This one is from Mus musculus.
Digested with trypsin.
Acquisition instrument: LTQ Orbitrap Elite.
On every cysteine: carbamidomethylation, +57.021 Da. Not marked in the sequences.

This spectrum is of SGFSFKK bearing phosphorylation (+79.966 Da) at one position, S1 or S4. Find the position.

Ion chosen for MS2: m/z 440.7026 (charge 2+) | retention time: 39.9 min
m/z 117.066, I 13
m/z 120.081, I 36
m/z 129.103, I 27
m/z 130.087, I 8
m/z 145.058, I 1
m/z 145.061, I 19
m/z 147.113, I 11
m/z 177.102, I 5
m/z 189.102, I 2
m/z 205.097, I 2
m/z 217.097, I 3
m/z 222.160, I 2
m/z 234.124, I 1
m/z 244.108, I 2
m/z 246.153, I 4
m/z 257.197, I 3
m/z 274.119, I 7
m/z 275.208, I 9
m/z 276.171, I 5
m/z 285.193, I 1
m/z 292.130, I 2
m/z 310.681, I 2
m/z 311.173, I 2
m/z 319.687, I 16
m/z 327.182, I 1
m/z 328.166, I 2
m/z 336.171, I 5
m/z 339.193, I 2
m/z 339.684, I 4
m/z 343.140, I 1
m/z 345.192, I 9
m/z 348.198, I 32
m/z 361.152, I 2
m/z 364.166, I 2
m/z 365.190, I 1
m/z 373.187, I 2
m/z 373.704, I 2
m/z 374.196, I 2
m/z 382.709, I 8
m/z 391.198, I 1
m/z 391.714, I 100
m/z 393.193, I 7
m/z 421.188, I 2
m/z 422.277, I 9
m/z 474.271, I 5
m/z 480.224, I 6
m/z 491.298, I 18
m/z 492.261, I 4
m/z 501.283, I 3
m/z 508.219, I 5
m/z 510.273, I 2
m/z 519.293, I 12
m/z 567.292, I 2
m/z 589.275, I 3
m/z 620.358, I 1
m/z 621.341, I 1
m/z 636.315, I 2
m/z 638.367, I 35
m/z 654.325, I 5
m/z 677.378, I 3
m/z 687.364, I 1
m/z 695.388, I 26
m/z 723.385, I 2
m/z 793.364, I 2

Modification site S4, peptide SGFS(ph)FKK. The signal assigned to b2 at 145.061, b3 at 292.130 and y4 at 589.275 is compatible with S4 and not with S1.

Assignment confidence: confident
Peak identities: 147.113 (y1), 275.208 (y2), 422.277 (y3), 589.275 (y4), 793.364 (y6), 145.061 (b2), 292.130 (b3), 129.103 (y1-H2O), 130.087 (y1-NH3), 257.197 (y2-H2O), 491.298 (y4-H3PO4), 246.153 (y4-H3PO4++), 638.367 (y5-H3PO4), 319.687 (y5-H3PO4++), 695.388 (y6-H3PO4), 348.198 (y6-H3PO4++), 274.119 (b3-H2O), 361.152 (b4-H3PO4), 508.219 (b5-H3PO4), 636.315 (b6-H3PO4), 117.066 (a2), 391.714 (p-H3PO4++), 177.102 (GF-CO internal), 205.097 (GF internal), 276.171 (FK internal), 120.081 (imm. F)